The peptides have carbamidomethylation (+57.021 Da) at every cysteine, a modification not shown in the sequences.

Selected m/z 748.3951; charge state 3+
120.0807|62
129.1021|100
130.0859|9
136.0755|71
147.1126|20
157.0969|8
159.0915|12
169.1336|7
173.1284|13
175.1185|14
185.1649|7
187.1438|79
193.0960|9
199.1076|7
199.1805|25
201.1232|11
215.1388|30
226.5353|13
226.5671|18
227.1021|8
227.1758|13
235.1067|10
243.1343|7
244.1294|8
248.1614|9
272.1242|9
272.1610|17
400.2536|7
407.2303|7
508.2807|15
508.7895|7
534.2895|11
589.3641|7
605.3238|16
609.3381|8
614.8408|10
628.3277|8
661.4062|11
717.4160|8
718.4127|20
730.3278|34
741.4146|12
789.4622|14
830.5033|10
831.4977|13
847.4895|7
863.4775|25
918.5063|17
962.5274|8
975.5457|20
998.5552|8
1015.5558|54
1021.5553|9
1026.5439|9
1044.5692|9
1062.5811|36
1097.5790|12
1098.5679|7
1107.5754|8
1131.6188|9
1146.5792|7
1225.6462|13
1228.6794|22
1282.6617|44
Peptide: HIAWIELYAMPEGAPYILR [high, 90%]
Formula: C107H159N25O26S | Mass error: +1.2 ppm | Matched intensity: 23% | Bonds covered: 8 of 18 | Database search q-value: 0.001 | Source protein: Desulfoferrodoxin ferrous iron-binding domain protein (Ferpe_0521, H9UAW6) | Species: Fervidobacterium pennivorans | Order not fixed by the main ion series: H1-L7, G13-A14, P15-L18
Fragment ions:
Imm-Y 136.08
y9 1015.56
b7 863.48
y8 918.51
y9²⁺ 508.28
y7 789.46
y1 175.12
Imm-W 159.09
b9 1097.58
y5 661.41
b8 1026.54
y18-H2O²⁺ 1044.57

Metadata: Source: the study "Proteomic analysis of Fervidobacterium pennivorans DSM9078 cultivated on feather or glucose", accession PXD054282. Sample organism: Fervidobacterium pennivorans DSM 9078. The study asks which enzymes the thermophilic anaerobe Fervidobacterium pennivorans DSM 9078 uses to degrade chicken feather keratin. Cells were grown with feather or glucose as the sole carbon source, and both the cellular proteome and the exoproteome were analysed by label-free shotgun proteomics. Digestion of the proteins employed trypsin. Spectrometer: Orbitrap Exploris 480.